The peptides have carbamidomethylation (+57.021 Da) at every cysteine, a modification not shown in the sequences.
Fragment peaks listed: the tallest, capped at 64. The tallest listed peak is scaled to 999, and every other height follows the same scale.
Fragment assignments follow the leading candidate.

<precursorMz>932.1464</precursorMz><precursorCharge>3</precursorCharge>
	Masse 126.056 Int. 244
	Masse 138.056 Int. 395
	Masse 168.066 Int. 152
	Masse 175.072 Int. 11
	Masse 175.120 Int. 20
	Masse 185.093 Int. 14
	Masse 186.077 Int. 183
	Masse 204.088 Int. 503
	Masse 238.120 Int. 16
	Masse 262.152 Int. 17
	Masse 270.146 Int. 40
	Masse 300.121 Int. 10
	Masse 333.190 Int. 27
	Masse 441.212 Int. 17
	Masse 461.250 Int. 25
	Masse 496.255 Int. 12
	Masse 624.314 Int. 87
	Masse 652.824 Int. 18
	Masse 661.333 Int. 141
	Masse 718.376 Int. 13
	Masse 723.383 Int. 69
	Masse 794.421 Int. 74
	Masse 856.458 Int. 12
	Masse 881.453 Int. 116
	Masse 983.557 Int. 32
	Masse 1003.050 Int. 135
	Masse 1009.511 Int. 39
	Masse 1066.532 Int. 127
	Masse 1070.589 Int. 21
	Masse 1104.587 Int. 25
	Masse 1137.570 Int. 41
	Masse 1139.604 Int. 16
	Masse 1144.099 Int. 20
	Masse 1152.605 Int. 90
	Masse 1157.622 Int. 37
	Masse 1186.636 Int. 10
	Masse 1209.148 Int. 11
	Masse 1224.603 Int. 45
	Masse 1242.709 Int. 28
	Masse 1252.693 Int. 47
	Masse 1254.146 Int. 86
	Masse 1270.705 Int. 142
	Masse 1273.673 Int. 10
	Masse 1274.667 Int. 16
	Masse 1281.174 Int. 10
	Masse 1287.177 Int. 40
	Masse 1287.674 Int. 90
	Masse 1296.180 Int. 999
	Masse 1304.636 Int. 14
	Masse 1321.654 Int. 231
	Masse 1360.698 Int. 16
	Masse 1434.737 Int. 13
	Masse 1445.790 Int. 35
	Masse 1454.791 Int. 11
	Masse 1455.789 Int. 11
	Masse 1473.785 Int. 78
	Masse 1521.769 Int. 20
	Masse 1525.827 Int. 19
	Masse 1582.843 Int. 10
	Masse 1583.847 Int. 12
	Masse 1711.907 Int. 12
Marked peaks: 175.12 y1, 262.15 y2, 333.19 y3, 461.25 y4, 624.31 y5, 723.38 y6, 794.42 y7, 881.45 y8, 1009.51 y9, 1066.53 y10, 1137.57 y11, 1224.60 y12, 1321.65 y13, 661.33 y13++, 1434.74 y14, 1521.77 y15, 1003.05 y19++, 1152.61 y22++, 1209.15 y23++, 175.07 b2, 856.46 b8, 1070.59 b10, 1157.62 b11, 1270.71 b12, 1454.79 b14, 1525.83 b15, 1582.84 b16, 496.26 y9-H2O++, 1304.64 y13-NH3, 652.82 y13-NH3++, 1144.10 y22-NH3++, 270.15 b3-H2O, 1139.60 b11-H2O, 1252.69 b12-H2O, 1242.71 a12, 138.06 ox HexNAc fragment, 168.07 ox HexNAc-2H2O, 186.08 ox HexNAc-H2O, 204.09 ox HexNAc, 1296.18 Y0++, 185.09 internal PS, 300.12 internal PSD, 441.21 internal PSAGQ, 1455.79 b14 isotope, 1583.85 b16 isotope
Best candidate: SSLPSDLRTISLPSAGQSAVYQASR plus O-linked sugar of composition HexNAc1 (+203.079 Da), site not determined 90%

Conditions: Organism: Homo sapiens. Conditions of this sample: strain: HEK293T; material: cells, anti-FLAG immunoprecipitate (SETD5 gel band); genotype: Flag-SETD5 and OGT overexpression; treatment: Thiamet-G (OGA inhibitor); extract: anti-FLAG immunoprecipitation, in-gel tryptic digest. The enzyme used for digestion was trypsin. Acquisition details: instrument Orbitrap Fusion Lumos, fragmentation HCD.